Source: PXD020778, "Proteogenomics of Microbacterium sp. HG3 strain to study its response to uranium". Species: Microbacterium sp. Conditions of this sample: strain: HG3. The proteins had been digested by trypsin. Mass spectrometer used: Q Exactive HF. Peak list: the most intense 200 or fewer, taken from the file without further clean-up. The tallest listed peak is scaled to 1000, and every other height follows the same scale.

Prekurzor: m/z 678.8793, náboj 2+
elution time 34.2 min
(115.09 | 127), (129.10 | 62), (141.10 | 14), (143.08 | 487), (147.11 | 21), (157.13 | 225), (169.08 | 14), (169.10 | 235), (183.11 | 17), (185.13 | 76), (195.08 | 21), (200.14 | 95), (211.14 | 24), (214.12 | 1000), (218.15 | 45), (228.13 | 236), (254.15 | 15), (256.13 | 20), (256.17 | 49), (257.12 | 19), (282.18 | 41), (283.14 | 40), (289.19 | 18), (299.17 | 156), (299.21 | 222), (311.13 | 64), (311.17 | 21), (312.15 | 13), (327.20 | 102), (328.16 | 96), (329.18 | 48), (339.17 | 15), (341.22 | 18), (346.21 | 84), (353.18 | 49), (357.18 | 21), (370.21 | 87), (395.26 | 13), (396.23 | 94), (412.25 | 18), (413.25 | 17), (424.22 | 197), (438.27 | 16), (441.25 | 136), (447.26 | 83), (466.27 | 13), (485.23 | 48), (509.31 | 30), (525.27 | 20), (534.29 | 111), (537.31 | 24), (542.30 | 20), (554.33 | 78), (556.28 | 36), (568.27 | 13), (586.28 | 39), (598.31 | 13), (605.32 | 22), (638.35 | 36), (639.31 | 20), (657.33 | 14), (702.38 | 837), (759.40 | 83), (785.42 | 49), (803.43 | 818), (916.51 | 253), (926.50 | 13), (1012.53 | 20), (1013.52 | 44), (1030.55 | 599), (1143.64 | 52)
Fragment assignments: y_1 147.11; y_2 218.15; y_3 289.19; y_4 346.21; y_5 447.26; y_6 534.29; y_7 605.32; y_8 702.38; y_9 803.43; y_10 916.51; y_11 1030.55; y_12 1143.64; b_2 143.08; b_3 214.12; b_4 327.20; b_5 441.25; b_6 554.33; y_1-18 129.10; y_2-18 200.14; y_4-17 329.18; y_9-18 785.42; y_11-17 1013.52; b_5-17 424.22; b_6-17 537.31; b_7-17 638.35; a_2 115.09; a_4 299.21; a_5 413.25; internal-PA-28 141.10; internal-AI-28 157.13; internal-PA 169.10; internal-AI 185.13; internal-IN 228.13; internal-PAS 256.13; internal-AAI 256.17; internal-AIN 299.17; internal-INI 341.22; internal-TPAS 357.18; internal-AAIN 370.21; internal-AINI 412.25; internal-PASTGA 485.23
Ranking:
#1 AAAINITPASTGAAK 99%
PTMs: none | Precursor error: +2.3 ppm | Explained intensity: 88% | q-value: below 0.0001 | Protein match: Type I glyceraldehyde-3-phosphate dehydrogenase (gap, A0ACD4B9X8) | Protein positions: 201-215 | Precursor neutral mass: 1355.744 Da | Residues the ladder does not order: none